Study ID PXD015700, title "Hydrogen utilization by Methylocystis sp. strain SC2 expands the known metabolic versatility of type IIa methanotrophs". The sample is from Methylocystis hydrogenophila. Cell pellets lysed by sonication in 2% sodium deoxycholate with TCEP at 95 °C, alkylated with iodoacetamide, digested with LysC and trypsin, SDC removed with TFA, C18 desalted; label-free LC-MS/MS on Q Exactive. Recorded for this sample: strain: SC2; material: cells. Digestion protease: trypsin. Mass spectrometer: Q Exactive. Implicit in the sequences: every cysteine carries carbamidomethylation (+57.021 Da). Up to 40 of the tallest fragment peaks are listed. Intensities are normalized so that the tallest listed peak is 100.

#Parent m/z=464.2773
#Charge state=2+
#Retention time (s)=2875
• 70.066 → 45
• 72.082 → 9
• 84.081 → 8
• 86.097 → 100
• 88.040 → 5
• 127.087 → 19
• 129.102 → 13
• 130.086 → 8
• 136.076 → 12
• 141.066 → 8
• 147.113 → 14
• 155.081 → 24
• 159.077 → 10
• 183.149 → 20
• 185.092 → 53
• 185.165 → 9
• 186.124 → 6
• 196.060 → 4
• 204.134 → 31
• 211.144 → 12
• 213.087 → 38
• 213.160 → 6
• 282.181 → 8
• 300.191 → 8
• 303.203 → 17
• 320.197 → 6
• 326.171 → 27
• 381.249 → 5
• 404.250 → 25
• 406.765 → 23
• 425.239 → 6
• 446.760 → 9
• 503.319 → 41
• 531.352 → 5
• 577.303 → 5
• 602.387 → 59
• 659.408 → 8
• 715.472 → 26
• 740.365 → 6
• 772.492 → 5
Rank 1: DPIVVTVGK (high, 99%)
Formula: C42H74N10O13; Precursor mass error: -3.9 ppm; Explained intensity: 83%; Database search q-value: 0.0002; Neutral mass: 926.540 Da; Order not shown by the fragments: none
Ions assigned:
147.113	y1
204.134	y2
303.203	y3
404.250	y4
503.319	y5
602.387	y6
715.472	y7
406.765	y8^2
213.087	b2
326.171	b3
425.239	b4
129.102	y1-H2O
130.086	y1-NH3
186.124	y2-H2O
88.040	a1
185.092	a2
183.149	internal PI-CO
185.165	internal IV-CO
211.144	internal PI
213.160	internal IV
282.181	internal VVT-H2O
300.191	internal VVT
70.066	imm P
72.082	imm V
84.081	imm K-NH3
86.097	imm L/I